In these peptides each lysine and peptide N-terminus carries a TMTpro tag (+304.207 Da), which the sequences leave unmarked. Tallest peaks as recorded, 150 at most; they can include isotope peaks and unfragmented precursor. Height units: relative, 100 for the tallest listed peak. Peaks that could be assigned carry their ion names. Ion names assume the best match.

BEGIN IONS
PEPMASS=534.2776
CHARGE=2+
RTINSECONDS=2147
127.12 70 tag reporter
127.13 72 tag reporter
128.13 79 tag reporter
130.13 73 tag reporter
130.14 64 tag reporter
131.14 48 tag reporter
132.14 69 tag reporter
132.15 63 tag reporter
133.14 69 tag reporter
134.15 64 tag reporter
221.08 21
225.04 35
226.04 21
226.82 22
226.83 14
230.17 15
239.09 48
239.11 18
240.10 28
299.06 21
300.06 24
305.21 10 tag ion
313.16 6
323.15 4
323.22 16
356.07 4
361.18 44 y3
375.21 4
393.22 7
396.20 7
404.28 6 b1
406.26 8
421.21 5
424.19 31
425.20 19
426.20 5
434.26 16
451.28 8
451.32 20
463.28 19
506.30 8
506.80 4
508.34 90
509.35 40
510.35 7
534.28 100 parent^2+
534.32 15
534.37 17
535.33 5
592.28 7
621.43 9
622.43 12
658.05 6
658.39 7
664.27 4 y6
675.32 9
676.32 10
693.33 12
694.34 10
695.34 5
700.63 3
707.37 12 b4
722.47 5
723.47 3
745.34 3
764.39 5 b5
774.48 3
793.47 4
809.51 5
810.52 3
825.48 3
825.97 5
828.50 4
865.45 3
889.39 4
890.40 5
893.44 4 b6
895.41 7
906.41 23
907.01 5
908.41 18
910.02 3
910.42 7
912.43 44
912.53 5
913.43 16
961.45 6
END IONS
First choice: VMGDGER
Assignment confidence: 90%
Modified residues: only the fixed ones
Chemical formula: C37[13C]7H75N11[15N]2O15S
Monoisotopic mass: 1066.5402 Da
Residues whose order the peaks leave open: M2-D4

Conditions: Protein digestion was performed with trypsin. Instrument for these spectra: Orbitrap Fusion Lumos.